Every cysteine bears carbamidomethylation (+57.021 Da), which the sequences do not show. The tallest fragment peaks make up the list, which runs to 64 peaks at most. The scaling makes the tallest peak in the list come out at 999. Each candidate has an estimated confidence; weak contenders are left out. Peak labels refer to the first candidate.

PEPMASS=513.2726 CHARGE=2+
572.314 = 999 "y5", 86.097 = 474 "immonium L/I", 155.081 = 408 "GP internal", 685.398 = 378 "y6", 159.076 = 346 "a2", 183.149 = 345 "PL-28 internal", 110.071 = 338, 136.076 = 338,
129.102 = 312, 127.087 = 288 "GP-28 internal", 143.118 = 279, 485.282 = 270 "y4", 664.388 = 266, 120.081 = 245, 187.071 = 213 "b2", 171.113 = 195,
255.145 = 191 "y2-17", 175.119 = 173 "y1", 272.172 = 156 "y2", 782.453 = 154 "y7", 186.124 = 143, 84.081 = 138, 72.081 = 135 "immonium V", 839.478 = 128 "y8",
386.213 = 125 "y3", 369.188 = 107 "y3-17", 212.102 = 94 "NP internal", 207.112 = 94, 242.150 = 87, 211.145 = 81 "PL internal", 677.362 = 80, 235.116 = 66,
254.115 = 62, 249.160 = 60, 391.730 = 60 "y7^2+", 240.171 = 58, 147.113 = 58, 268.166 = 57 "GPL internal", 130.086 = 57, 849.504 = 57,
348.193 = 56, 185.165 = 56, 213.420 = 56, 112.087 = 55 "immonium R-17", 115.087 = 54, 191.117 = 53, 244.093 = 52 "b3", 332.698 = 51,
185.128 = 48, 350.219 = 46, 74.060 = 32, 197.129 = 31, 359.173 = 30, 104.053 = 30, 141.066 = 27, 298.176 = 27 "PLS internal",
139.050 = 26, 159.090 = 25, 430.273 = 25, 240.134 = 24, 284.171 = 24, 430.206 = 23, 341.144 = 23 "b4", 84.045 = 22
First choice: DAGPLSVNPR
Reliability: 99%
Other candidates: none
Chemical formula: C43H72N14O15; Monoisotopic mass: 1024.5302 Da; Explained intensity: 59%; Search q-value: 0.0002; Source protein: Soluble lytic murein transglycosylase (SAMN04488557_1038, A0A1I7N1S0); Observed mass: 1024.531 Da; Residues whose order the peaks leave open: D1-A2

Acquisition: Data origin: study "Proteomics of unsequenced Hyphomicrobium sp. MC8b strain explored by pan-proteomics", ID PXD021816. The sample analysed here came from Hyphomicrobium sp. MC8b. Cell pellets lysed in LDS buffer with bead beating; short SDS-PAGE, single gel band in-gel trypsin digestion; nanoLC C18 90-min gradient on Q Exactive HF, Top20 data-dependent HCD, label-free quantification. Conditions of this sample: strain: MC8b; material: cells; medium: mineral minimal medium; time: exponential phase; genome: PRJEB40967. The digesting enzyme was trypsin. Source instrument: Q Exactive HF.